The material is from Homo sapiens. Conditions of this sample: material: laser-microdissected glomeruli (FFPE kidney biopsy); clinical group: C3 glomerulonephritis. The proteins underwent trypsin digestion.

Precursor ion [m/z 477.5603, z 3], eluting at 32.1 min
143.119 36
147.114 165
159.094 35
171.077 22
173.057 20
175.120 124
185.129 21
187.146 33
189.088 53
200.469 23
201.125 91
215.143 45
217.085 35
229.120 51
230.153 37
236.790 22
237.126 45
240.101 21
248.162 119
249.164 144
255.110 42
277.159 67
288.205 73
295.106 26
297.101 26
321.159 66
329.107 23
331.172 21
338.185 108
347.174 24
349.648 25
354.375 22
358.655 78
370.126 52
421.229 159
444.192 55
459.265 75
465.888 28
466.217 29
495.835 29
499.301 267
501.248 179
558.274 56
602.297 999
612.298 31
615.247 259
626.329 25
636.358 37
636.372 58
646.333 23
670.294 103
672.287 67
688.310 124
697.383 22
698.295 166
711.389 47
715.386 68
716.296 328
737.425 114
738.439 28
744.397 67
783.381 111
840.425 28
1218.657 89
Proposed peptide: [Carbamidomethyl]-DRDGNTLTYYR
Confidence in the match: 70%
Other possibilities: DRD[Carbamidomethyl]GNTLTYYR, 5%; anything else, 25%
Positional isomers that this scan does not fully resolve.
Observed mass: 1429.659 Da
Interpreted peaks, taking the likeliest candidate: b1 at 173.057; y1 at 175.120; y2-NH3 at 321.159; y2 at 338.185; b6-H2O++ at 349.648; b6++ at 358.655; b3 at 444.192; y3 at 501.248; y4 at 602.297; b5 at 615.247; a6 at 688.310; y5-H2O at 697.383; b6-H2O at 698.295; y5 at 715.386; b6 at 716.296